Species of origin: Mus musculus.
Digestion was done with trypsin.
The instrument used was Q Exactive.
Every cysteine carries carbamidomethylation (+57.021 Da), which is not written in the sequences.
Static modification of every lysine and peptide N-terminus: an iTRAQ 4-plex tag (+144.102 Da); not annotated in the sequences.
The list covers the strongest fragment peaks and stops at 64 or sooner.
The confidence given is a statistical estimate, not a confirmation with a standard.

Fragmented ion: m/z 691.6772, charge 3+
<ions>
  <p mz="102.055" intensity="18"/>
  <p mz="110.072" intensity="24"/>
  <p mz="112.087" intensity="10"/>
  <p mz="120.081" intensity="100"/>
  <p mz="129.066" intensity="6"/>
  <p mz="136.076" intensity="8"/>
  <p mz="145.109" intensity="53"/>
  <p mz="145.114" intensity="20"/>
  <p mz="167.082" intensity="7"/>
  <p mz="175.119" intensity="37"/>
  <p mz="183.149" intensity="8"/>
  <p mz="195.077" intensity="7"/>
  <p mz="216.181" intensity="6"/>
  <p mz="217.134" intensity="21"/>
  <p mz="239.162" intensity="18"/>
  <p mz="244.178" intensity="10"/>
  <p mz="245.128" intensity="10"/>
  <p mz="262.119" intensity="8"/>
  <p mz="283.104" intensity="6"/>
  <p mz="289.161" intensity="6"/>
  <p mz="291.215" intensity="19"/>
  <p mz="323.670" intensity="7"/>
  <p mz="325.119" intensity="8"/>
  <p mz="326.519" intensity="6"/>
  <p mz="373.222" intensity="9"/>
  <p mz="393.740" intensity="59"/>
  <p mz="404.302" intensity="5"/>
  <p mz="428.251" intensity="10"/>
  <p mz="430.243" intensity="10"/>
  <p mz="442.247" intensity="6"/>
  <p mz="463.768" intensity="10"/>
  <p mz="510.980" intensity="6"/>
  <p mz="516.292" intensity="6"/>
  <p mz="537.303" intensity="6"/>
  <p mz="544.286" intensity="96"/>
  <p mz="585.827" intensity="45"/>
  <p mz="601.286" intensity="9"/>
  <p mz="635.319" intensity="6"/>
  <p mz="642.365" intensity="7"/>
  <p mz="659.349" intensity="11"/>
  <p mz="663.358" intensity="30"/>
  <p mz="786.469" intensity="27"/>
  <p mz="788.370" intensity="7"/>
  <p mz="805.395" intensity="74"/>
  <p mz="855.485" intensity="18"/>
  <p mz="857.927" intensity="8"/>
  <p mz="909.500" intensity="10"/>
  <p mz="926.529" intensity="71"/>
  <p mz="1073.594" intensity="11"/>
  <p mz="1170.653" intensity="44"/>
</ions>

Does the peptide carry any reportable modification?
Reportable modification: yes; phosphorylation on S10.

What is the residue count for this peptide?
The peptide has 15 residues.

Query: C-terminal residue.
The residue is arginine (R).

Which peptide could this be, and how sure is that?
VEGNFNPFAS(ph)PQKNR (99%)

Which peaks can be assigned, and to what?
m/z 102.055: imm(E)
m/z 112.087: imm(R-NH3)
m/z 120.081: imm(F)
m/z 145.109: cleaved tag
m/z 175.119: y1
m/z 216.181: a1
m/z 217.134: int. PF-CO
m/z 244.178: b1
m/z 245.128: int. PF
m/z 262.119: int. NF
m/z 289.161: y2
m/z 373.222: b2
m/z 393.740: y5²⁺
m/z 428.251: y6-H3PO4²⁺
m/z 430.243: b3
m/z 463.768: y7-H3PO4²⁺
m/z 516.292: a4
m/z 537.303: y8-H3PO4²⁺
m/z 544.286: b4
m/z 585.827: y9-H3PO4²⁺
m/z 786.469: y5
m/z 788.370: b6-NH3
m/z 805.395: b6
m/z 855.485: y6-H3PO4
m/z 926.529: y7-H3PO4
m/z 1073.594: y8-H3PO4
m/z 1170.653: y9-H3PO4

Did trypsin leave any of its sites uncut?
Count: 1. Location: after K13.

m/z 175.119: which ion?
mz=175.119; ion=y1; description=the last residue (R), charge 1+